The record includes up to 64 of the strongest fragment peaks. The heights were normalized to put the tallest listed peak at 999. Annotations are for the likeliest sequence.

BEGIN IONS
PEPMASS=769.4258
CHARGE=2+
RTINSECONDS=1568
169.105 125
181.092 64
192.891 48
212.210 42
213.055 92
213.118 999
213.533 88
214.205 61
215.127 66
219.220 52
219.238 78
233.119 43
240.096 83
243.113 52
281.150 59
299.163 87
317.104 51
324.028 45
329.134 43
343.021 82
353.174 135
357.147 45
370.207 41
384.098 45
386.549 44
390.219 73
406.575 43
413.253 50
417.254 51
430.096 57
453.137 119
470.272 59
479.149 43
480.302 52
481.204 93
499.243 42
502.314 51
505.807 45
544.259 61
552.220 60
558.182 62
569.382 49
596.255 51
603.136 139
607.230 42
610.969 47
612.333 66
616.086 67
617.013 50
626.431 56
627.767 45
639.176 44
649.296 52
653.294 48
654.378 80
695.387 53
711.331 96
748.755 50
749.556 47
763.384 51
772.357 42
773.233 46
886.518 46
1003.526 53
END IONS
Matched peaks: 213.118 y2; 299.163 b3; 370.207 b4; 499.243 b5; 612.333 b6; 281.150 b3-H2O; 353.174 b4-NH3
Candidate: ANLAELVSELVSVPP, probability 90%
Precursor error: -1.9 ppm; Measured neutral mass: 1536.837 Da

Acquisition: Sample details: treatment: dexamethasone. The digestion used trypsin. The fragmentation method was CID.